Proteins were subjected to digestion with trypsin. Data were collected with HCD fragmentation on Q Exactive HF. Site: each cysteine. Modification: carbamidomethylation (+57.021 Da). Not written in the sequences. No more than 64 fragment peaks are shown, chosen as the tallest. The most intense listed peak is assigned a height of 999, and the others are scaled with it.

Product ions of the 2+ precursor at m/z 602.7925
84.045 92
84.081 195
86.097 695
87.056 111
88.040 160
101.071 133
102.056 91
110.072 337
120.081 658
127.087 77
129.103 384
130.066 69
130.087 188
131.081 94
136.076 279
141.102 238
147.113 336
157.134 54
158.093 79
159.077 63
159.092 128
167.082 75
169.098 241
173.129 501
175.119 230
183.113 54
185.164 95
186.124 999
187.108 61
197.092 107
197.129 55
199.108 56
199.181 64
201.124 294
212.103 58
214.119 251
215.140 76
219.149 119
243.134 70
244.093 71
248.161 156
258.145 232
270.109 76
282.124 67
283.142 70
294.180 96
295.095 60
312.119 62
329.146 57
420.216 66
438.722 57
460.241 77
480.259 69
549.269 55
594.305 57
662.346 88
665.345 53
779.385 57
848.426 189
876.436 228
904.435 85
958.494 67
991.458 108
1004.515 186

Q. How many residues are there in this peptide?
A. It has 10 residues.

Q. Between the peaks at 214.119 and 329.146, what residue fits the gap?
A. Spacing 115.027 -> aspartate (D), residue mass 115.027.

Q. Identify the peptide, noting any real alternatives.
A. NVDPNANWFK
Match confidence: almost certain, 99%

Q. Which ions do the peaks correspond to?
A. immonium K-NH3 = 84.081 | a1 = 87.056 | immonium D = 88.040 | immonium F = 120.081 | y1-H2O = 129.103 | y1-NH3 = 130.087 | y1 = 147.113 | immonium W = 159.092 | a2 = 186.124 | b2-NH3 = 197.092 | b2 = 214.119 | internal PNA = 283.142 | y2 = 294.180 | b3-NH3 = 312.119 | b3 = 329.146 | y7(2+) = 438.722 | y3 = 480.259 | y4 = 594.305 | y5 = 665.345 | y6 = 779.385 | y7 = 876.436 | y8 = 991.458

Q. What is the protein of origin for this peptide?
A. Acetyl-coenzyme A transporter 1 (CELE_T26C5.3, Q22816, Caenorhabditis elegans), residues 87 to 96.